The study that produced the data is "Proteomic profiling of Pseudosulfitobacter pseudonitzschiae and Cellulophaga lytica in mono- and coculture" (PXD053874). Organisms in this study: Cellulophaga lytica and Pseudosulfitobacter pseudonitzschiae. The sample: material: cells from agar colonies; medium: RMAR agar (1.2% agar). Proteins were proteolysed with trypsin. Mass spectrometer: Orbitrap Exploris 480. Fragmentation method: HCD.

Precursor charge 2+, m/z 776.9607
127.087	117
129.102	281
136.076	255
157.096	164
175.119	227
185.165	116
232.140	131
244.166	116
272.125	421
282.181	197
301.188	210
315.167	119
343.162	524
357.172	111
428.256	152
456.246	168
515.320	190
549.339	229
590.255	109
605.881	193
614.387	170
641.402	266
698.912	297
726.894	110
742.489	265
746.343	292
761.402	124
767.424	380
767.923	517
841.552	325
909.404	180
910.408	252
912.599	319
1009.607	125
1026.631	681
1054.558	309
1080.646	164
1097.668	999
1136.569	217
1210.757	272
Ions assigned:
244.166  y2
301.188  y3
515.320  y5
614.387  y6
742.489  y7
841.552  y8
1026.631  y10
1097.668  y11
549.339  y11++
1210.757  y12
605.881  y12++
641.402  y13++
698.912  y14++
157.096  b2
272.125  b3
343.162  b4
456.246  b5
1009.607  y10-NH3
1080.646  y11-NH3
129.102  a2
315.167  a4
Sequence: GVDALANAVKVTLGPK - 99%
Modifications: none
Calculated mass: 1551.8984 Da
Precursor mass error: +5.4 ppm
Share of listed intensity explained: 60%
Protein: Chaperonin GroEL (groEL, F0RCC5)
Organism: Cellulophaga lytica
Precursor neutral mass: 1551.907 Da
Order not fixed by the main ion series: G1-V2, N7-A8, T12-L13, P15-K16